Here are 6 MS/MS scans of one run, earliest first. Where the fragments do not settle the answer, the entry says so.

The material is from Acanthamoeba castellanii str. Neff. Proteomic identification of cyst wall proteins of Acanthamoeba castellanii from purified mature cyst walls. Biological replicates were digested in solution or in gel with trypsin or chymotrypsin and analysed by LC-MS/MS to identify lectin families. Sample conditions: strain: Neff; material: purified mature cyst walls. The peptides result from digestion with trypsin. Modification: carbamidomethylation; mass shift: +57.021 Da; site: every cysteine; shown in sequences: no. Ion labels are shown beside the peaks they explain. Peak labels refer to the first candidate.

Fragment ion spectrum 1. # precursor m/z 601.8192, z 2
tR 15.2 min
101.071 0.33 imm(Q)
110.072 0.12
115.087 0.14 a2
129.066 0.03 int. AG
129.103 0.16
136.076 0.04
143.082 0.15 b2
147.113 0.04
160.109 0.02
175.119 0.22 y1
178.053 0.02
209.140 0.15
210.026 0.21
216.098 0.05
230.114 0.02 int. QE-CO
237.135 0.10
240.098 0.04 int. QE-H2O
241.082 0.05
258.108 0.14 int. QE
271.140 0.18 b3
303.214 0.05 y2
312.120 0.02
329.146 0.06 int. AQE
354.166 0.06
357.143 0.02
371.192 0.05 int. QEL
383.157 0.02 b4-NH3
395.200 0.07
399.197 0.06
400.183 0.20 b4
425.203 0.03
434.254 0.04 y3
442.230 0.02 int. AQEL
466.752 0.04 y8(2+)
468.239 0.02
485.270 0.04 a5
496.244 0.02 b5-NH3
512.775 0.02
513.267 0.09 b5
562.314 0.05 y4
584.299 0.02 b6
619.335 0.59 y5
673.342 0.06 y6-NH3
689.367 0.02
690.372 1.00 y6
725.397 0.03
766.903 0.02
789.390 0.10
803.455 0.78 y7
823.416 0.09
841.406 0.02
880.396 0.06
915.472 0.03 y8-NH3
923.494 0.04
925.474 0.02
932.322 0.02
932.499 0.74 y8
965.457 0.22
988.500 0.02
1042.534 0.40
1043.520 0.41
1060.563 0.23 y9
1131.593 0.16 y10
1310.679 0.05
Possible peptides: {"AAQELAGQMKR": 0.99}
Elemental formula: C49H87N17O16S
Precursor mass error: +0.1 ppm
Share of listed intensity explained: 67%
Bonds covered: 10 of 10
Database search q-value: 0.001
Protein: Uncharacterized protein (ACA1_142840, L8HBI7)
Organism: Acanthamoeba castellanii

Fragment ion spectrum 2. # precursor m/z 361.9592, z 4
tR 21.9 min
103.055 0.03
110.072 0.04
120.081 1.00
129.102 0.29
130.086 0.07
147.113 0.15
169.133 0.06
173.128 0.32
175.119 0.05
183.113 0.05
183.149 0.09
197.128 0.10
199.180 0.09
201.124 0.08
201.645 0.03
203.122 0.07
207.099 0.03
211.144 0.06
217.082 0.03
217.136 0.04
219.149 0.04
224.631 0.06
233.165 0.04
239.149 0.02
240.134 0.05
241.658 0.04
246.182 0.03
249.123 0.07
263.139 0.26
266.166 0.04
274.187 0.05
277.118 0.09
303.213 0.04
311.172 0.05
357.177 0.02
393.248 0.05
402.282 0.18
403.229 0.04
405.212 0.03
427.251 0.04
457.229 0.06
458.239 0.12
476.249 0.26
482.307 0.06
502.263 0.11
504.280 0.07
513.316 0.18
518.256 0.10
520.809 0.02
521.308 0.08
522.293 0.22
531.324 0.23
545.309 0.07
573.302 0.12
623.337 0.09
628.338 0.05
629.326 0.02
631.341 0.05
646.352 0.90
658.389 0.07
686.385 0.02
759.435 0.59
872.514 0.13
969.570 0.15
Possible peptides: unassigned

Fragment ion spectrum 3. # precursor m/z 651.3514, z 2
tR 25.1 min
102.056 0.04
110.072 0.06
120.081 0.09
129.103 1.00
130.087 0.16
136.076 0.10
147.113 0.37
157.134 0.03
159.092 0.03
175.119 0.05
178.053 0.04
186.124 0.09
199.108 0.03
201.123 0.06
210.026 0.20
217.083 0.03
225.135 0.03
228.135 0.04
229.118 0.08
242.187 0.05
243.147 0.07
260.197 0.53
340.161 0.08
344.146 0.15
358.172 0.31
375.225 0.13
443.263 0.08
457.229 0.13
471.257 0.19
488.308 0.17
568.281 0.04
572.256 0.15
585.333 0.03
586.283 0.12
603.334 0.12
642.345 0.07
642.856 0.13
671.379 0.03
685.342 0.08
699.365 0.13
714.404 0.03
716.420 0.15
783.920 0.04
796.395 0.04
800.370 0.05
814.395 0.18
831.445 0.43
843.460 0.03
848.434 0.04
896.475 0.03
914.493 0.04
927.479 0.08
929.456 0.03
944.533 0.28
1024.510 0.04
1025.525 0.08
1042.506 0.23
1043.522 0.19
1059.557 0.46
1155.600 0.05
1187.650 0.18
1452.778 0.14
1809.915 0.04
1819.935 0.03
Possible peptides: no peptide assigned

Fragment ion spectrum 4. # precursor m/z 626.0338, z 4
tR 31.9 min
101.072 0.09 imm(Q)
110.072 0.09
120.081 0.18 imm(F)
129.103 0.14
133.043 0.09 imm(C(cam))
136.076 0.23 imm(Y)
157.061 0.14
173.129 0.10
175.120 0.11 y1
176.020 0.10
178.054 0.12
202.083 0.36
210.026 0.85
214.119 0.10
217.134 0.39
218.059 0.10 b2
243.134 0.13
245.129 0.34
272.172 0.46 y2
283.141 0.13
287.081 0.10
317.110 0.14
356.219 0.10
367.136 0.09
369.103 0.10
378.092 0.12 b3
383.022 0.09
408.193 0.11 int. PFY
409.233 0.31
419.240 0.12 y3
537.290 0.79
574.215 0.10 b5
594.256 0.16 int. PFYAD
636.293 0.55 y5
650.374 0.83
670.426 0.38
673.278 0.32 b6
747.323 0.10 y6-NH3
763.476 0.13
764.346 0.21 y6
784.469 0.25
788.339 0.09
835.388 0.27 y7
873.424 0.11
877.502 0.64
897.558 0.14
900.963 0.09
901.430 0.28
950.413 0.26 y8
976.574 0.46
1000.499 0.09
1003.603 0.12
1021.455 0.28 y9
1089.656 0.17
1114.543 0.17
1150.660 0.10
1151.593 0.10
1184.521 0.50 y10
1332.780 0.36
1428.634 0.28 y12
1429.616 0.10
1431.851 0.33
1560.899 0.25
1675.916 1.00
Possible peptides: {"GCCPVVVN(deam)SVPFYADAQGCFPR": 0.55, "GCCPVVVNSVPFYADAQGCFPR isolated at M+1": 0.35}
Protein: Uncharacterized protein (ACA1_074730, L8HHH3)
Organism: Acanthamoeba castellanii

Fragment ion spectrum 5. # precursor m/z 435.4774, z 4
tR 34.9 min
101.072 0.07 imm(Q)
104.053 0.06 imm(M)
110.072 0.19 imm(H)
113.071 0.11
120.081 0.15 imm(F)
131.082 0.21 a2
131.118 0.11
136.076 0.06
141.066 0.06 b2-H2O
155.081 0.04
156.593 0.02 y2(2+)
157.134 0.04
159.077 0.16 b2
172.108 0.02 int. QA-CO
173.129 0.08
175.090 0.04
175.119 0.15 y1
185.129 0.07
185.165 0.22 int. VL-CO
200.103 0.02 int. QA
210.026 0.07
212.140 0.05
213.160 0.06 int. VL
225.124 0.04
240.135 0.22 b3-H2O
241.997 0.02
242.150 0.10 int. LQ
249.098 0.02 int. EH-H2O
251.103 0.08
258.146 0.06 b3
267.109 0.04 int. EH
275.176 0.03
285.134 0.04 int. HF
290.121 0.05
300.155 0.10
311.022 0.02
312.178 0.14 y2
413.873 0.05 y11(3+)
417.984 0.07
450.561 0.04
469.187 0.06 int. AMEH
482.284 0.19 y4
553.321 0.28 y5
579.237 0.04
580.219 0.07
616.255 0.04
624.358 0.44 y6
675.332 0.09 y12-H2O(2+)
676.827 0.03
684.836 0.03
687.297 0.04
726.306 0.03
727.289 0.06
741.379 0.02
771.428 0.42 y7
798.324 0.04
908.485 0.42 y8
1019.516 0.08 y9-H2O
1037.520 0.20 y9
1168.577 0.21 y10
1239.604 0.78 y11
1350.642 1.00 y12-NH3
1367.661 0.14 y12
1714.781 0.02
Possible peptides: {"GTVLQAMEHFAAGLHR isolated at M+1": 0.99}
Elemental formula: C76H120N24O21S
Share of listed intensity explained: 81%
Bonds covered: 13 of 15
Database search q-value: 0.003
Protein: CBS domain containing protein (ACA1_147740, L8GJM0)
Organism: Acanthamoeba castellanii

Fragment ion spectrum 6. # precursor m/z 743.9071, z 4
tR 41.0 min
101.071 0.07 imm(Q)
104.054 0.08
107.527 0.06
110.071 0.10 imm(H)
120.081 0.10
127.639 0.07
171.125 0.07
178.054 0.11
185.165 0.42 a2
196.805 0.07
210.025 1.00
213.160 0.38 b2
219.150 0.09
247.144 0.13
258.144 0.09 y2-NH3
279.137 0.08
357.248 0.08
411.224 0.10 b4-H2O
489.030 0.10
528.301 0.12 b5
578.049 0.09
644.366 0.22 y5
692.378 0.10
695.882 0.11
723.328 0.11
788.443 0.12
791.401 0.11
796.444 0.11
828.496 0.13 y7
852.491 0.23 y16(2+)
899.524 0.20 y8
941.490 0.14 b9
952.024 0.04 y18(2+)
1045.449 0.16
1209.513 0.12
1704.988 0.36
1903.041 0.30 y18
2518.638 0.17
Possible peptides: {"LVESVLANDQ(deam)AQLADLHAALAALQQIQK": 0.35, "LVESVLAN(deam)DQAQLADLHAALAALQQIQK": 0.25, "LVESVLANDQAQ(deam)LADLHAALAALQQIQK": 0.15, "LVESVLANDQAQLADLHAALAALQQIQK isolated at M+1": 0.10}
Protein: Dolichyl-diphosphooligosaccharide--protein glycosyltransferase subunit 2 (ACA1_265460, L8H4E5)
Organism: Acanthamoeba castellanii